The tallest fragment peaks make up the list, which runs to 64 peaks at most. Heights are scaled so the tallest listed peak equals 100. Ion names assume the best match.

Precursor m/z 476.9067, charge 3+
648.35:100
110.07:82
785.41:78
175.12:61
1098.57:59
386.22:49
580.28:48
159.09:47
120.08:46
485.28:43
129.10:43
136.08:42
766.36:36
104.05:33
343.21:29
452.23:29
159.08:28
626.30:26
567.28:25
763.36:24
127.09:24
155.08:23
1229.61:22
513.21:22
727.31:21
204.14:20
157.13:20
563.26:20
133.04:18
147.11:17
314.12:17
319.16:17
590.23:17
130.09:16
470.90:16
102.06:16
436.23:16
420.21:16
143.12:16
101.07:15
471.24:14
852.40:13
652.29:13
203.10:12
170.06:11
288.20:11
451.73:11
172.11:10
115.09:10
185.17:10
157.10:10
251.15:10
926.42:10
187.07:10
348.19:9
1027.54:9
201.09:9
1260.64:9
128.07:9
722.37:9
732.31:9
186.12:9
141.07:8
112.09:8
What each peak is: a1 (101.07), imm. E (102.06), imm. M (104.05), imm. H (110.07), imm. R-NH3 (112.09), imm. Y (136.08), a2 (172.11), y1 (175.12), internal-AE (201.09), internal-LH (251.15), b3-NH3 (314.12), y3 (386.22), p-H2O(3+) (470.90), y4 (485.28), b5-H2O (513.21), b6-H2O (626.30), y5 (648.35), b7-H2O (763.36), y6 (785.41), b8-H2O (926.42), y8 (1027.54), y9 (1098.57), y10 (1229.61)
Top hit: QAMAELHYVPNR
Assignment confidence: 0.99
Elemental formula: C62H97N19O18S; Monoisotopic mass: 1427.6980 Da; Explained intensity: 49%; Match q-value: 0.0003; Neutral mass: 1427.698 Da; Residues the ladder does not order: Q1-A2, E5-L6, P10-N11

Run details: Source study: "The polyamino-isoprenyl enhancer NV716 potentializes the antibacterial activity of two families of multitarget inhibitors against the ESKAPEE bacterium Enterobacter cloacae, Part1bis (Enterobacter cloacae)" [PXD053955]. Organism(s): Enterobacter cloacae. Sample details: strain: ATCC 23355; material: cell lysate; extract: streptavidin enrichment of click-labelled proteins. Protein cleavage by trypsin. Acquisition was done on Q Exactive Plus. Fragment peaks have been charge-reduced to 1+ wherever their charge could be determined.